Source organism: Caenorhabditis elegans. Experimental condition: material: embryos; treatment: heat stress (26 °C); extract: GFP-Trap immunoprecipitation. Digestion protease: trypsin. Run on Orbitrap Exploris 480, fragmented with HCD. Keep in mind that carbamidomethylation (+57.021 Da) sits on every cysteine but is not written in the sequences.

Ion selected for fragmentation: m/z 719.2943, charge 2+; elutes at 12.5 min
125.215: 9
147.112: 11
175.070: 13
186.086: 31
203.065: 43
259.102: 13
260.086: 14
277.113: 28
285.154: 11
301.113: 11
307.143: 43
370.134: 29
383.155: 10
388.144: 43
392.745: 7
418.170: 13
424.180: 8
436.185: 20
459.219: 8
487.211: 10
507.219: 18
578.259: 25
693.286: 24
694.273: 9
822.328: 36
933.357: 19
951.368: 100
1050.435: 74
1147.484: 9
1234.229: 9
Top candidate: SDGQVEEDAAECK (very high)
Molecular formula: C55H88N16O27S
Calculated monoisotopic mass: 1436.5726 Da
Intensity explained: 85%
Bond coverage: 11 of 12
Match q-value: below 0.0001
From protein: RNA polymerase Rpb4/RPC9 core domain-containing protein (rpb-4, O02092)
Residues: 10-22
Protein's organism: Caenorhabditis elegans
Residues whose order the peaks leave open: S1-D2
Annotation:
125.215: 9 unknown
147.112: 11 y1
175.070: 13 a2
186.086: 31 int. GQ
203.065: 43 b2
259.102: 13 unknown
260.086: 14 b3
277.113: 28 unknown
285.154: 11 int. GQV
301.113: 11 int. DGQ
307.143: 43 y2
370.134: 29 b4-H2O
383.155: 10 unknown
388.144: 43 b4
392.745: 7 unknown
418.170: 13 y3-H2O
424.180: 8 unknown
436.185: 20 y3
459.219: 8 a5
487.211: 10 b5
507.219: 18 y4
578.259: 25 y5
693.286: 24 y6
694.273: 9 unknown
822.328: 36 y7
933.357: 19 y8-H2O
951.368: 100 y8
1050.435: 74 y9
1147.484: 9 unknown
1234.229: 9 unknown